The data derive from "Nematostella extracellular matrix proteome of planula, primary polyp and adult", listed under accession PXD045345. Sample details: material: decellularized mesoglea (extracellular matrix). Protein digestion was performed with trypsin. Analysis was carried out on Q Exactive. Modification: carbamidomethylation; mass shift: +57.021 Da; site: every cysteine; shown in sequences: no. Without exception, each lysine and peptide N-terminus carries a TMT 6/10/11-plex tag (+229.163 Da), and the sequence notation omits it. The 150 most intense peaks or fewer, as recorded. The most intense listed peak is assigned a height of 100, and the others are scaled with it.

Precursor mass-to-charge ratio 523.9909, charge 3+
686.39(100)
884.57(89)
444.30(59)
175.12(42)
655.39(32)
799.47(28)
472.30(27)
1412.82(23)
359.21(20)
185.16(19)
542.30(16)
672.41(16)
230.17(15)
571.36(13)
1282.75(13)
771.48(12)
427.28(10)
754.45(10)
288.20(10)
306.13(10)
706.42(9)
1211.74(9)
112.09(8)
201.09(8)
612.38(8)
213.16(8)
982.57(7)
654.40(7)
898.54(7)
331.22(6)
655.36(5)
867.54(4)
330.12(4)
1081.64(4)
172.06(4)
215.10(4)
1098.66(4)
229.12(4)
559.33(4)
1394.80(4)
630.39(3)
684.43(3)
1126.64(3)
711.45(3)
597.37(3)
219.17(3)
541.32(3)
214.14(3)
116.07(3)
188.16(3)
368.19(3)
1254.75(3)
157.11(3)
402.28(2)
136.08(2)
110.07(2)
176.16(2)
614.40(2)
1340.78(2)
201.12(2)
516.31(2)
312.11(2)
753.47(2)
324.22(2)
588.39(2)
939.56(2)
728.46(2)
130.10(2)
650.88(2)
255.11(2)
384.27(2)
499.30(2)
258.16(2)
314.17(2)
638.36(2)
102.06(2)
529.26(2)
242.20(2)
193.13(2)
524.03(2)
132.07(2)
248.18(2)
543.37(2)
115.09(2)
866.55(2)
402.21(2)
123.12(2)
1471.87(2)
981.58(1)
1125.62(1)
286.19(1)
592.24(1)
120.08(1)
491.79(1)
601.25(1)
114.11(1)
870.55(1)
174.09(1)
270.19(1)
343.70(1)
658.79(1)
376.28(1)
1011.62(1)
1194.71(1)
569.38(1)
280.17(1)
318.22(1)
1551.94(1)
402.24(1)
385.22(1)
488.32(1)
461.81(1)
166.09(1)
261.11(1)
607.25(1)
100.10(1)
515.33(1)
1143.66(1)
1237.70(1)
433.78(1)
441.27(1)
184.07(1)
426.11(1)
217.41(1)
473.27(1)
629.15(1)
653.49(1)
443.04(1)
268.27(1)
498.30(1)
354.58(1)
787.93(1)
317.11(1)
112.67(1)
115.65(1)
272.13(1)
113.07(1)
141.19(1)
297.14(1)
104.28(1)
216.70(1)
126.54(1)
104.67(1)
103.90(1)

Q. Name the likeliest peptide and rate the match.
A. EIVDLVLDRIR
Probability: 99%

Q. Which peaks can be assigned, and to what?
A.
  102.06 imm(E)
  112.09 imm(R-NH3)
  157.11 y1-H2O
  175.12 y1
  185.16 int IV-CO
  201.12 int DL-CO
  213.16 int IV
  214.14 y3-NH3++
  215.10 int VD
  229.12 int DL
  230.17 cleaved tag
  270.19 y2-H2O
  272.13 int DR
  280.17 y4++
  288.20 y2
  331.22 a1
  359.21 b1
  385.22 int LDR
  427.28 y3-NH3
  433.78 y7-H2O++
  441.27 int IVDL
  444.30 y3
  472.30 b2
  491.79 y8-NH3++
  498.30 int LDRI
  541.32 y4-H2O
  542.30 y4-NH3
  543.37 a3
  559.33 y4
  571.36 b3
  597.37 y10-H2O++
  654.40 y5-H2O
  655.39 y5-NH3
  672.41 y5
  686.39 b4
  753.47 y6-H2O
  754.45 y6-NH3
  771.48 y6
  799.47 b5
  866.55 y7-H2O
  867.54 y7-NH3
  870.55 a6
  884.57 y7
  898.54 b6
  981.58 y8-H2O
  982.57 y8-NH3
  1081.64 y9-NH3
  1098.66 y9
  1126.64 b8
  1211.74 y10
  1254.75 a9
  1282.75 b9

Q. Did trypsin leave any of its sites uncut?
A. No cut occurred after R9, so the count is 1.

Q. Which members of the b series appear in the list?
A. b1, b2, b3, b4, b5, b6, b8 and b9.

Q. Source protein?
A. Tubulin alpha chain (NEMVEDRAFT_v1g202466, A7RUT1), residues 113 to 123; it is shared, with other genes numbering 2.